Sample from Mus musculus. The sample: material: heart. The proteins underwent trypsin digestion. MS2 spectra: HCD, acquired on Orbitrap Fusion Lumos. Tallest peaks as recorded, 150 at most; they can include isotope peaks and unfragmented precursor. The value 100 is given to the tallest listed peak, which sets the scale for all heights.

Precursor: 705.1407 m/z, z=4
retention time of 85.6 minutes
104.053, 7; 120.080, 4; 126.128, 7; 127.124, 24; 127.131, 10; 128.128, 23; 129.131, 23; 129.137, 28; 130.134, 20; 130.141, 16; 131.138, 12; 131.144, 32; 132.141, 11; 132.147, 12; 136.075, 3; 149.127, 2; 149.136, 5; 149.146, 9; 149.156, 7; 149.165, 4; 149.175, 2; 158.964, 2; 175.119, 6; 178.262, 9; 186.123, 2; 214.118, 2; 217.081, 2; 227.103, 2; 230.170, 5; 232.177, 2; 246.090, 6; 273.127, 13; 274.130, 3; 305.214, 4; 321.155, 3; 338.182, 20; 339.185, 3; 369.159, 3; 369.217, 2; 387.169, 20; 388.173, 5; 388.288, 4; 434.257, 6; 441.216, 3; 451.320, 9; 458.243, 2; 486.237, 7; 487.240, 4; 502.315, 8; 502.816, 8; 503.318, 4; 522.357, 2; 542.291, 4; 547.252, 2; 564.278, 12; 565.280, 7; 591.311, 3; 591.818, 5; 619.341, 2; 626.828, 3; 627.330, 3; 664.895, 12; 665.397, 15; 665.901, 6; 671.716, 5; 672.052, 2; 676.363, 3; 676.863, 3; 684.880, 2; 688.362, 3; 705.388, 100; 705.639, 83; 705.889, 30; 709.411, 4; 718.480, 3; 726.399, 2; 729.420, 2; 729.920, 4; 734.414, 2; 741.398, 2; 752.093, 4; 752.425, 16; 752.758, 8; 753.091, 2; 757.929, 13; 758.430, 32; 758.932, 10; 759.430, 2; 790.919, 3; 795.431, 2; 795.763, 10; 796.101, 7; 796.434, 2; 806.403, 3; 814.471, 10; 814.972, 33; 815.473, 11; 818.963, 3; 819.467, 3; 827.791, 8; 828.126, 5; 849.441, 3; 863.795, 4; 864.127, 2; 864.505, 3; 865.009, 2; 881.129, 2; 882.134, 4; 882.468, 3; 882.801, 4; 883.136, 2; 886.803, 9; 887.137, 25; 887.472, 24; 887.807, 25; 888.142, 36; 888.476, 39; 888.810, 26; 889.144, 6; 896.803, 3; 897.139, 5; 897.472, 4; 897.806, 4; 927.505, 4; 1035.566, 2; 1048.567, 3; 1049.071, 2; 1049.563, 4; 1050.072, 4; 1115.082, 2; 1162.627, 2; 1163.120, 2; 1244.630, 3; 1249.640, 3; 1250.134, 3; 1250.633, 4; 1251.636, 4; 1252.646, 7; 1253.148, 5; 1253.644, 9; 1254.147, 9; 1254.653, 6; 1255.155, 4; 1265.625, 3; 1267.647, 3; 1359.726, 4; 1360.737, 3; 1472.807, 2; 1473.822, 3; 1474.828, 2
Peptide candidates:
* (tmtpro)-EFREVSEAVVEK(tmtpro)LEPEYR: 99%
Calculated monoisotopic mass: 2816.5206 Da; Explained intensity: 27%; Bond coverage: 9 of 17; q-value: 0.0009; Organism: Mus musculus; Measured neutral mass: 2816.534 Da; Order not fixed by the main ion series: F2-R3, E4-E7, V10-K12, L13-E14, P15-E16
Annotated peaks:
- 131.14: reporter
- 129.14: reporter
- 127.12: reporter
- 128.13: reporter
- 129.13: reporter
- 338.18: y2
- 130.13: reporter
- 130.14: reporter
- 564.28: y4
- 131.14: reporter
- 132.15: reporter
- 132.14: reporter
- 127.13: reporter
- 1253.64: b8 13C
- 565.28: y4 13C
- 1252.65: b8
- 126.13: reporter
- 434.26: b1
- 1254.65: b8 13C2
- 175.12: y1
- 120.08: immonium F
- 752.09: b14^3
- 305.21: tag ion
- 339.19: y2 13C
- 626.83: b8^2
- 806.40: y6
- 591.31: b7^2
- 676.36: b9^2
- 819.47: y11^2 13C
- 627.33: b8^2 13C
- 849.44: b4-NH3
- 676.86: b9^2 13C
- 136.08: immonium Y
- 818.96: y11^2
- 321.16: y2-NH3
- 547.25: y4-NH3
- 795.43: y17^3
- 369.22: b3^2